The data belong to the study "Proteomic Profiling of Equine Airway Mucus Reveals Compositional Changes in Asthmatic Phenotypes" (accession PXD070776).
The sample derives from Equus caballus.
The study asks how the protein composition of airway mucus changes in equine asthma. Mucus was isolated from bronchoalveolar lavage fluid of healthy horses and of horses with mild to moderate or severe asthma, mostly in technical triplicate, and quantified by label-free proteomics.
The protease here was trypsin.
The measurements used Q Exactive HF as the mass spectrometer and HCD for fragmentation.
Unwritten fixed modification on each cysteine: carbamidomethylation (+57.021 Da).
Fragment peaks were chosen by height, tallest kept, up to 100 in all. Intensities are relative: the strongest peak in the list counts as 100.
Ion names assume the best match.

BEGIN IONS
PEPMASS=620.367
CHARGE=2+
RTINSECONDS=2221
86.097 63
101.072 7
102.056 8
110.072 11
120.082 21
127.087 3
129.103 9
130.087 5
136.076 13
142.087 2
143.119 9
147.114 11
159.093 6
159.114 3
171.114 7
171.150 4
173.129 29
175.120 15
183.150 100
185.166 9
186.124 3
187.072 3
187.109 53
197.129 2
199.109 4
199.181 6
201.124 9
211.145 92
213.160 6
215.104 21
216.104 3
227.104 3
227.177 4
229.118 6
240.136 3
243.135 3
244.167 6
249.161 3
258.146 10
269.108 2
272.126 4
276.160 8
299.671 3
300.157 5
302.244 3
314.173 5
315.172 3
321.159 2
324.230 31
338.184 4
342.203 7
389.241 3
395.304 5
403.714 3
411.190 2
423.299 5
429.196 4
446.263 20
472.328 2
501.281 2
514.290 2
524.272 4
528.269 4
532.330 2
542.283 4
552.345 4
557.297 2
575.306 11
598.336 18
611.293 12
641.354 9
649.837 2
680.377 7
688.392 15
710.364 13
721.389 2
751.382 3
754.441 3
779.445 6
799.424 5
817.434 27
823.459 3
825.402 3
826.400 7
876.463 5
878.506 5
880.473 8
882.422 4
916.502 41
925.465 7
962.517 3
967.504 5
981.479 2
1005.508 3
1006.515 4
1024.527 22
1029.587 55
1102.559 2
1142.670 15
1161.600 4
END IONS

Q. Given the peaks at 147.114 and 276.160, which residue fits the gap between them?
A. Difference 129.046, in line with glutamate (E) (residue mass 129.043).

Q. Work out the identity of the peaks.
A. 147.114 (y1 +K) | 276.160 (y2 +E) | 389.241 (y3 +I) | 446.263 (y4 +G) | 575.306 (y5 +E) | 688.392 (y6 +L) | 817.434 (y7 +E) | 916.502 (y8 +V) | 1029.587 (y9 +L) | 1142.670 (y10 +L) | 211.145 (b2 +PL) | 324.230 (b3 +L) | 423.299 (b4 +V) | 552.345 (b5 +E) | 129.103 (y1-H2O) | 130.087 (y1-NH3) | 258.146 (y2-H2O) | 557.297 (y5-H2O) | 799.424 (y7-H2O) | 183.150 (a2) | 395.304 (a4) | 143.119 (internal GI-CO) | 171.114 (internal GI) | 185.166 (internal LV-CO) | 187.072 (internal EG) | 199.181 (internal LL-CO) | 201.124 (internal VE-CO) | 213.160 (internal LV) | 227.177 (internal LL) | 229.118 (internal VE) | 243.135 (internal EL) | 300.157 (internal LEG) | 342.203 (internal LVE) | 86.097 (imm. L/I) | 102.056 (imm. E)

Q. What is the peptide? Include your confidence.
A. PLLVELEGIEK
Assignment confidence: 0.99
Other possibilities: none

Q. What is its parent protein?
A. Pregnancy zone protein (LOC100061763, F6REX3), residues 908 to 918.

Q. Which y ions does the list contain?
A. y1, y2, y3, y4, y5, y6, y7, y8, y9 and y10.

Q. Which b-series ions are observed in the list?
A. b2, b3, b4 and b5.